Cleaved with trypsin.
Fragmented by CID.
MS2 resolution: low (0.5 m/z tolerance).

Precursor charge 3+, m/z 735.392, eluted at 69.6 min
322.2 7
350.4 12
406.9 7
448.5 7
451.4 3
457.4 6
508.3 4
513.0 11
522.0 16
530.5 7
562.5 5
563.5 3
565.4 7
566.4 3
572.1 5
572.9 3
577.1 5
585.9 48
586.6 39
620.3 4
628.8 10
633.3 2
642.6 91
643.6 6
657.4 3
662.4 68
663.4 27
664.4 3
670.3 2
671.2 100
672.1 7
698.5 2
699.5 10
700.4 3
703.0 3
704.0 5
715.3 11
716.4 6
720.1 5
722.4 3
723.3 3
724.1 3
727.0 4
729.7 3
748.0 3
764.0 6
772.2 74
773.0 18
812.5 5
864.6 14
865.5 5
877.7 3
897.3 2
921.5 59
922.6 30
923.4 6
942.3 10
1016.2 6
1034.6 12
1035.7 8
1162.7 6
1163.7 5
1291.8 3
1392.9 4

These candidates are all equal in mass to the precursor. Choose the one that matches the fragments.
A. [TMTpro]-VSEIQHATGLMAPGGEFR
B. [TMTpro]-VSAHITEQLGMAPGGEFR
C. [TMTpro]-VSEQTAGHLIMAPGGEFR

Candidate B, [TMTpro]-VSAHITEQLGMAPGGEFR. b and y ions matched: 14 for A, 24 for B and 13 for C.

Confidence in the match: very high
Peak labels: 322.2: y2; 350.4: b4^2+; 406.9: b5^2+; 451.4: y3; 457.4: b6^2+; 508.3: y4; 513.0: b7-H2O^2+; 522.0: b7^2+; 562.5: b3; 565.4: y5; 566.4: y5 M+1; 585.9: b8^2+; 642.6: b9^2+; 662.4: y6; 663.4: y6 M+1; 671.2: b10^2+; 699.5: b4; 700.4: b4 M+1; 715.3: y7-H2O; 772.2: b12^2+; 812.5: b5; 864.6: y8; 865.5: y8 M+1; 877.7: b15^2+; 921.5: y9; 922.6: y9 M+1; 942.3: b16^2+; 1034.6: y10; 1035.7: y10 M+1; 1162.7: y11; 1163.7: y11 M+1; 1291.8: y12; 1392.9: y13